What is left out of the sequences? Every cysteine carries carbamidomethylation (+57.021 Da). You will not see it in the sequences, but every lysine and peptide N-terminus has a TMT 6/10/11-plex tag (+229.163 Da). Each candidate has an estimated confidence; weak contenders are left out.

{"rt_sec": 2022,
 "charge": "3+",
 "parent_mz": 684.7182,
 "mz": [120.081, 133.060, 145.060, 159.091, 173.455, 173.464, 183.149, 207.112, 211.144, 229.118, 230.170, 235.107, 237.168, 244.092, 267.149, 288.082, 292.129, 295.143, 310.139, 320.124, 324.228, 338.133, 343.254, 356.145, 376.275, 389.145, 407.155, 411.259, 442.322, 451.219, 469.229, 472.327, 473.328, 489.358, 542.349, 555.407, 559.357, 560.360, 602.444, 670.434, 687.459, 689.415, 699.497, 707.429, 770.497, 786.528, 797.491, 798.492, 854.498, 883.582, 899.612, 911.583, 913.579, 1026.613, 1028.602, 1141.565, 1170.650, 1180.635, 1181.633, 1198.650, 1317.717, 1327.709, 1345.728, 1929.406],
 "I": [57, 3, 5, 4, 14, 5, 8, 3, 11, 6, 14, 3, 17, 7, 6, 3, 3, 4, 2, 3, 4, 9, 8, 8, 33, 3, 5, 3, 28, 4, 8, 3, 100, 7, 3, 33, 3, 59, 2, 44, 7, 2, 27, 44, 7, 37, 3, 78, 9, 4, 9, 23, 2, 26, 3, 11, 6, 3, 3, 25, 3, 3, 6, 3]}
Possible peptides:
#1 LVIDQIDN(+0.98)GFFSPK (highly likely, 95%)
Calculated monoisotopic mass: 2051.1345 Da; Bonds covered: 11 of 13; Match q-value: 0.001; Source protein: Glycogen phosphorylase, liver form (PYGL, P06737); Residues: 741-754; Stretches of unproven order: D7-G9
Peak identities: 376.275 y1+; 473.328 y2+; 237.168 y2++; 560.360 y3+; 707.429 y4+; 854.498 y5+; 1141.565 y8+; 343.254 b1+; 442.322 b2+; 555.407 b3+; 670.434 b4+; 798.492 b5+; 911.583 b6+; 1198.650 b9+; 1345.728 b10+; 542.349 y3-H2O+; 689.415 y4-H2O+; 1180.635 b9-H2O+; 1181.633 b9-NH3+; 1327.709 b10-H2O+; 770.497 a5+; 883.582 a6+; 1170.650 a9+; 1317.717 a10+; 207.112 internal FS-CO; 229.118 internal ID; 235.107 internal FS; 244.092 internal DQ; 267.149 internal FF-CO; 288.082 internal DN(+0.98)G; 295.143 internal FF; 320.124 internal N(+0.98)GF; 120.081 Imm-F; 230.170 intact tag

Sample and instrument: The sample comes from Homo sapiens. Recorded for this sample: material: sperm from semen; clinical group: normal. Peptides were produced with trypsin as the protease. Acquisition details: instrument Orbitrap Fusion, fragmentation HCD.